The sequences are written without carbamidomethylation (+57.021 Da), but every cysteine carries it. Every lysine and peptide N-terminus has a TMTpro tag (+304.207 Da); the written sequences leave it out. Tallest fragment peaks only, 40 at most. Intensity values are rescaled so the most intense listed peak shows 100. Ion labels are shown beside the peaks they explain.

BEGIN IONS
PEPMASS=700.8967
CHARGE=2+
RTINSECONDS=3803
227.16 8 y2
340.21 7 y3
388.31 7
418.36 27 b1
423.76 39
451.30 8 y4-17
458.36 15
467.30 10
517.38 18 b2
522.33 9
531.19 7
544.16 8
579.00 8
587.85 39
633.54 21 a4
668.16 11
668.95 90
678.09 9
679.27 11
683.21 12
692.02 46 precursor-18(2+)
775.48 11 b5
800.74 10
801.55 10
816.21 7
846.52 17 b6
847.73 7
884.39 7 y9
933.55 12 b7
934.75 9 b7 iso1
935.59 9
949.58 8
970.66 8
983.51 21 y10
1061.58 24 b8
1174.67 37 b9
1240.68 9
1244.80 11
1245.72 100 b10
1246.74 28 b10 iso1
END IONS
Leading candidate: IVGSNASQLAH
How sure: 99%
Alternative assignments: -
Error: +3.2 ppm; Intensity explained: 53%; Taxon: Rattus norvegicus; Termini: one end was not made by the enzyme; Stretches of unproven order: G3-N5

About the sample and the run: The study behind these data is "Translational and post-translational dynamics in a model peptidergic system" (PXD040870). The biological source of the sample is Rattus norvegicus. Sample details: strain: Sprague Dawley; material: supraoptic nucleus (neuronal cell bodies); group: treatments mixed within TMT plex: control and 48 h water deprivation; fraction: 12. Cleaved with trypsin. Data were collected with CID fragmentation on Orbitrap Fusion Lumos. Low-resolution MS/MS; allow 0.5 m/z on fragment masses.